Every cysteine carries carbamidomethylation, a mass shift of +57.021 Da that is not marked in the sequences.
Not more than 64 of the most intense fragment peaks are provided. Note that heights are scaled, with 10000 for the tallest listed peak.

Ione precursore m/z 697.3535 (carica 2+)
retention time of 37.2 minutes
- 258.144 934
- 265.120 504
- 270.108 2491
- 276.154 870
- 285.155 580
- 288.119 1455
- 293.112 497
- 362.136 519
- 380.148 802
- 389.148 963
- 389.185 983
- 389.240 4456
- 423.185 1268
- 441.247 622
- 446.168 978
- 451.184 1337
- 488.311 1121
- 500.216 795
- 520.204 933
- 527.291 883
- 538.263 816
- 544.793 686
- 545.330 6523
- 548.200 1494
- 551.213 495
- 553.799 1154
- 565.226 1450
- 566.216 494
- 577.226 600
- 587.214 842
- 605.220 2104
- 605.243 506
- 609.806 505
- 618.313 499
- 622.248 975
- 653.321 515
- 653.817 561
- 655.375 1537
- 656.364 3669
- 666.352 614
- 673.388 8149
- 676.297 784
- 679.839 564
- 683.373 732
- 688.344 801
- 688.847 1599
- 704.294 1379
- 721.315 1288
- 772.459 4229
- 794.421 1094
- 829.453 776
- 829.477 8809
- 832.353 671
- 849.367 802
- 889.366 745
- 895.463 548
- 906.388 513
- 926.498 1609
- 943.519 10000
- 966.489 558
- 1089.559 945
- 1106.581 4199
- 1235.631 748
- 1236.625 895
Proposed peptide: ASEYNGVQGVLEK (almost certain, 99%)
Mods: none
Theoretical neutral mass: 1392.6885 Da
Cleavages seen: 10 of 12
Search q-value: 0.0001
From protein: Calcium-transporting ATPase (B3G3X4)
Protein positions: 47-59
Observed mass: 1392.692 Da
Peaks accounted for: y2-H2O (258.144); internal-EY-CO (265.120); b3-H2O (270.108); y2 (276.154); internal-GVQ (285.155); b3 (288.119); internal-EY (293.112); internal-SEY-H2O (362.136); internal-SEY (380.148); y3 (389.240); a4 (423.185); b4 (451.184); y4 (488.311); y10-H2O^2 (544.793); y5 (545.330); b5-NH3 (548.200); y10^2 (553.799); b5 (565.226); b6-NH3 (605.220); y11-NH3^2 (609.806); y11^2 (618.313); b6 (622.248); y12-NH3^2 (653.321); y12-NH3^2 M+1 (653.817); y6-H2O (655.375); y6-NH3 (656.364); y6 (673.388); p-H2O^2 (688.344); p-NH3^2 (688.847); b7-NH3 (704.294); b7 (721.315); y7 (772.459); y8 (829.477); b8-NH3 (832.353); b8 (849.367); b9-NH3 (889.366); b9 (906.388); y9-NH3 (926.498); y9 (943.519); y10-NH3 (1089.559); y10 (1106.581); y11 (1235.631); y11 M+1 (1236.625)

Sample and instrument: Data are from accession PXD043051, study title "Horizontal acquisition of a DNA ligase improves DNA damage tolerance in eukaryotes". This sample is of Adineta vaga origin. Sample details: material: whole animal soluble protein extract. The protein sample was treated with trypsin for digestion. MS instrument: timsTOF Pro.